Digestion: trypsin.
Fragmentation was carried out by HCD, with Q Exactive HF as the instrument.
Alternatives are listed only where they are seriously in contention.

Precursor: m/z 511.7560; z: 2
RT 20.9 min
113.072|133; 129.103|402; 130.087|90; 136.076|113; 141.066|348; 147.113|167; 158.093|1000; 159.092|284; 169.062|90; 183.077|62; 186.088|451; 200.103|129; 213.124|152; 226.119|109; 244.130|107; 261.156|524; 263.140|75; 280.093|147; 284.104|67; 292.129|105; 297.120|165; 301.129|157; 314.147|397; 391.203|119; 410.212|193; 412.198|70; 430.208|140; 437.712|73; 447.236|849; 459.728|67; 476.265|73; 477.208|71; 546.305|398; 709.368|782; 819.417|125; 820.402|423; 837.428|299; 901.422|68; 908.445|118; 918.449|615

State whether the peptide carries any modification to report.
No modification to report.

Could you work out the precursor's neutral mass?
1021.497 Da, which is the difference m/z − 1.00728 multiplied by 2.

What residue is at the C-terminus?
Lysine, symbol K.

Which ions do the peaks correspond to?
m/z 147.11: y1
m/z 261.16: y2
m/z 447.24: y3
m/z 546.31: y4
m/z 709.37: y5
m/z 837.43: y6
m/z 186.09: b2
m/z 314.15: b3
m/z 477.21: b4
m/z 129.10: y1-H2O
m/z 130.09: y1-NH3
m/z 244.13: y2-NH3
m/z 430.21: y3-NH3
m/z 820.40: y6-NH3
m/z 169.06: b2-NH3
m/z 297.12: b3-NH3
m/z 158.09: a2
m/z 200.10: internal-AQ
m/z 263.14: internal-YV
m/z 292.13: internal-QY
m/z 301.13: internal-WN
m/z 136.08: immonium Y
m/z 159.09: immonium W

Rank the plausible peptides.
NAQYVWNK
Confidence: very high

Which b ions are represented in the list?
b2, b3 and b4.

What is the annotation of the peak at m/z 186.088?
mz=186.088; ion=b2; description=the first 2 residues (NA), charge 1+

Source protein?
Alkaline phosphatase (alpi.1, Q58EF1), residues 272 to 279; number of other genes with the same peptide: 1.